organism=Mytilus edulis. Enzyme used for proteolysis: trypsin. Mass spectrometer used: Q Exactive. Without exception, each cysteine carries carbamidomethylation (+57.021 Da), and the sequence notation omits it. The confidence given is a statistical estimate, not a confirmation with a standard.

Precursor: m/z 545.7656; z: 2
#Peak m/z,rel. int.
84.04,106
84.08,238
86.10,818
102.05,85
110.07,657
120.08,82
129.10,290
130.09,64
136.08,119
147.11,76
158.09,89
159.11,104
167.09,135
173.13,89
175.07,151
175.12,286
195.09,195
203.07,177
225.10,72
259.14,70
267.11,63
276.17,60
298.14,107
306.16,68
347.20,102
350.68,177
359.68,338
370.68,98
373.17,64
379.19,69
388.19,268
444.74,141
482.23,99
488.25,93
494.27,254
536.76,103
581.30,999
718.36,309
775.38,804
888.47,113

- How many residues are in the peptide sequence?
  Residue count: 10.

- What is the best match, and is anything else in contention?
  DSLGHSFATR
Match probability: 99%
Could also be: none close

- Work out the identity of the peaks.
  86.10 (imm. L/I); 110.07 (imm. H); 120.08 (imm. F); 158.09 (y(1)-NH3); 167.09 (internal-GH-CO); 175.07 (a(2)); 175.12 (y(1)); 195.09 (internal-GH); 203.07 (b(2)); 225.10 (internal-HS); 259.14 (y(2)-NH3); 276.17 (y(2)); 298.14 (b(3)-H2O); 347.20 (y(3)); 350.68 (y(6)-H2O^2); 359.68 (y(6)^2); 373.17 (b(4)); 379.19 (y(7)-H2O^2); 388.19 (y(7)^2); 444.74 (y(8)^2); 488.25 (y(9)^2); 494.27 (y(4)); 536.76 (p-H2O^2); 581.30 (y(5)); 718.36 (y(6)); 775.38 (y(7)); 888.47 (y(8))

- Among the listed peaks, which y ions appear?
  y1, y2, y3, y4, y5, y6, y7, y8 and y9.

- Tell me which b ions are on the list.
  b2 and b4.